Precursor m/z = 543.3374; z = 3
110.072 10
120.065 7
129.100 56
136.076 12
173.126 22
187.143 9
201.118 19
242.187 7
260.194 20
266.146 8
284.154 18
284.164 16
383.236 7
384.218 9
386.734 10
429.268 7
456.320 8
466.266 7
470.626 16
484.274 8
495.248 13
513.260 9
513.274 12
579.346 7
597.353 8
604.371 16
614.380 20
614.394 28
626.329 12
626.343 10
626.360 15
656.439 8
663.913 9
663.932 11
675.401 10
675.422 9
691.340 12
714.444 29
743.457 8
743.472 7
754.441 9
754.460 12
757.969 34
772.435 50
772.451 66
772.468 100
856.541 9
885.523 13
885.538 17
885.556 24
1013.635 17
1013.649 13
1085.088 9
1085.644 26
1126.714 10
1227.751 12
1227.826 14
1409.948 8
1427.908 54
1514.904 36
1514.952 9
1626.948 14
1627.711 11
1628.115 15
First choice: LSTVTIKIPASKELK, probability 99%
Mods: none
Formula: C74H134N18O22
Monoisotopic mass: 1626.9920 Da
Mass error: -1.0 ppm
Backbone bonds with an ion: 11 of 14
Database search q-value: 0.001
Source protein: Complement C3 (C3, Q2UVX4)
Position in protein: 83-97
Residues the ladder does not order: S11-E13, L14-K15
Peak assignments:
129.10: y1-H2O
173.13: a2
201.12: b2
242.19: y2-H2O
260.19: y2
284.16: b3-H2O
383.24: b4-H2O
384.22: int. PASK
386.73: y7^2+
456.32: int. TIKI
484.27: b5-H2O
513.26: int. PASKE
597.35: b6-H2O
604.37: y5
614.39: y11^2+
626.34: int. PASKEL
663.91: y12^2+
675.40: y6
714.44: y13^2+
743.47: b7
754.44: y7-H2O
757.97: y14^2+
772.45: y7
856.54: b8
885.54: y8
1013.64: y9
1126.71: y10
1227.75: y11
1427.91: y13
1514.90: y14

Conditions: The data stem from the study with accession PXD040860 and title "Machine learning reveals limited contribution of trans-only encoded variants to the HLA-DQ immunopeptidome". organism=Homo sapiens. Sample details: run type: fraction series; strain: IHW09060; material: HLA-homozygous B lymphoblastoid cells; medium: RPMI with 15% fetal bovine serum and sodium pyruvate; extract: HLA-DQ-bound peptides (SPVL3 antibody affinity eluate); fraction: RP-HPLC fraction 20. Enzyme: none (no digestion step). Recorded on TripleTOF 5600.